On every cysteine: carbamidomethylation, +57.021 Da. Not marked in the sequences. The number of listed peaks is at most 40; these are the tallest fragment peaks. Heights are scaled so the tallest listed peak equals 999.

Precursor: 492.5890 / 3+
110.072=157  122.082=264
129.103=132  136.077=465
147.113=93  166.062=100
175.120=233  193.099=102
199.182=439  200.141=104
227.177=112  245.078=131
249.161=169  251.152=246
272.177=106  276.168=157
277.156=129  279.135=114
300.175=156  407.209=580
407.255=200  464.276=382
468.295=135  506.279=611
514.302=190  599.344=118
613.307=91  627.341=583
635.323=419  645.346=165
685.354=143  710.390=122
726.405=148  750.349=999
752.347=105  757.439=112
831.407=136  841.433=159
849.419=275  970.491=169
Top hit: RIHGYVDEVMTR
Estimated confidence: near certain, 99%
PTMs: none
Chemical formula: C63H102N20O19S
Protein: NAD-dependent protein deacylase sirtuin-6 (SIRT6, Q8N6T7)
Position in protein: 253-264
Species: Homo sapiens
Peaks accounted for:
110.072=157 [H immonium]  122.082=264 [n/a]
129.103=132 [n/a]  136.077=465 [Y immonium]
147.113=93 [n/a]  166.062=100 [n/a]
175.120=233 [y1]  193.099=102 [n/a]
199.182=439 [n/a]  200.141=104 [n/a]
227.177=112 [n/a]  245.078=131 [int DE]
249.161=169 [n/a]  251.152=246 [int IH]
272.177=106 [n/a]  276.168=157 [y2]
277.156=129 [n/a]  279.135=114 [n/a]
300.175=156 [n/a]  407.209=580 [y3]
407.255=200 [b3]  464.276=382 [b4]
468.295=135 [n/a]  506.279=611 [y4]
514.302=190 [n/a]  599.344=118 [a5]
613.307=91 [n/a]  627.341=583 [b5]
635.323=419 [y5]  645.346=165 [n/a]
685.354=143 [n/a]  710.390=122 [n/a]
726.405=148 [b6]  750.349=999 [y6]
752.347=105 [n/a]  757.439=112 [n/a]
831.407=136 [y7-H2O]  841.433=159 [b7]
849.419=275 [y7]  970.491=169 [n/a]

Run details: Species sampled: Homo sapiens. The data were collected using HCD fragmentation.